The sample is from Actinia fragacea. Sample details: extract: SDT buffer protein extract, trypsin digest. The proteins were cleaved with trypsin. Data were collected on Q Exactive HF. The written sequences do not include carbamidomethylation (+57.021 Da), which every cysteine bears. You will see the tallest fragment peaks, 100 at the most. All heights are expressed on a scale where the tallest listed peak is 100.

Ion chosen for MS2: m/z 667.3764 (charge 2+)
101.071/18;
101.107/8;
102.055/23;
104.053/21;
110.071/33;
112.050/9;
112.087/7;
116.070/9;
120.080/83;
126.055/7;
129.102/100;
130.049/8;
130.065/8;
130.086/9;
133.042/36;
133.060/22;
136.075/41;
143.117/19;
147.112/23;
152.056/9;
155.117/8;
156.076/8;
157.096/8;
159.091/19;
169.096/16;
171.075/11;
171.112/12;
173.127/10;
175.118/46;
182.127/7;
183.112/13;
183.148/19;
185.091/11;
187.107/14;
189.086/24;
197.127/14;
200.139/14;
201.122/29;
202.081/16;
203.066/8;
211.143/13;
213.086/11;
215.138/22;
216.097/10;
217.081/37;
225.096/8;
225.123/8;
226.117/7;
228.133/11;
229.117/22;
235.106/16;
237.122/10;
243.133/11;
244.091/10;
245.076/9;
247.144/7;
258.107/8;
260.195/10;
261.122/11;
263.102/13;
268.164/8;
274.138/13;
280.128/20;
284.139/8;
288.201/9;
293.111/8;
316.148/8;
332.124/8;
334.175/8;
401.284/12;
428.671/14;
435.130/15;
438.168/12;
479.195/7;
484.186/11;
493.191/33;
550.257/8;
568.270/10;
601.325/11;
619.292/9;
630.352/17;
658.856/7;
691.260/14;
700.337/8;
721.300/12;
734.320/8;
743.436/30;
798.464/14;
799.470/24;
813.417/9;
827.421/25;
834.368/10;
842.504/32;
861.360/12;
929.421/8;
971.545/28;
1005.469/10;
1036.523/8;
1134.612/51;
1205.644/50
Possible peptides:
* KAYEVLNDILR	0.99
Formula: C60H100N16O18
Calculated monoisotopic mass: 1332.7402 Da
Error: -1.4 ppm
Neutral mass: 1332.738 Da
Order not shown by the fragments: N7-D8
Interpreted peaks: 175.12: y1, 288.20: y2, 401.28: y3, 630.35: y5, 743.44: y6, 842.50: y7, 971.55: y8, 1134.61: y9, 1205.64: y10, 200.14: b2, 182.13: b2-H2O, 183.11: b2-NH3, 101.11: a1, 658.86: precursor-NH3^2+, 102.06: imm. E, 112.09: imm. R-NH3, 136.08: imm. Y